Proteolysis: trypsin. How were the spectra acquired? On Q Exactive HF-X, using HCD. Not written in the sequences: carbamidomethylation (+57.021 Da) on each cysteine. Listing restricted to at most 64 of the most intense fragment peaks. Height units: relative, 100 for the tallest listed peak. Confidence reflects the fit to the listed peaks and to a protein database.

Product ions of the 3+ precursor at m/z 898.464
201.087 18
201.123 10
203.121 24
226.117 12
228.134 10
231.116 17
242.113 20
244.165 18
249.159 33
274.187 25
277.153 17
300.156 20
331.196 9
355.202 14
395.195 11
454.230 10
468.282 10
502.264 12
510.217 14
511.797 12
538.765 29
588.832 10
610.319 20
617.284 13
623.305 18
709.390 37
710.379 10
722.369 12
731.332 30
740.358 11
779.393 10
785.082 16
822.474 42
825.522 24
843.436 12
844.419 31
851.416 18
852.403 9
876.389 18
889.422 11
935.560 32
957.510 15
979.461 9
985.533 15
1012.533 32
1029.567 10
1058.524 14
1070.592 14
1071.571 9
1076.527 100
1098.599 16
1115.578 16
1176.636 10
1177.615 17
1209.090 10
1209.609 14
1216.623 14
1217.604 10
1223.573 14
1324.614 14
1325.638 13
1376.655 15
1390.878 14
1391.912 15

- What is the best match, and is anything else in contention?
  YLPPSTQVVLISATM[Oxidation]PQEVLDM[Oxidation]TK
P(correct): 0.99

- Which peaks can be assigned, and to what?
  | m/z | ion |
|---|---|
| 395.195 | y3 |
| 510.217 | y4 |
| 623.305 | y5 |
| 722.369 | y6 |
| 851.416 | y7 |
| 979.461 | y8 |
| 1076.527 | y9 |
| 538.765 | y9(2+) |
| 1223.573 | y10 |
| 1324.614 | y11 |
| 277.153 | b2 |
| 985.533 | b9 |
| 1098.599 | b10 |
| 331.196 | y3-CH4SO |
| 1012.533 | y9-CH4SO |
| 1058.524 | y9-H2O |
| 249.159 | a2 |
| 454.230 | internal-PQEV |
| 610.319 | internal-PPSTQV |

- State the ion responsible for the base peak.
  m/z 1076.527 is y9: the last 9 residues (PQEVLDMTK), charge 1+.

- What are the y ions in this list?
  y3, y4, y5, y6, y7, y8, y9, y10 and y11.

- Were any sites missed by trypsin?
  Missed sites: 0.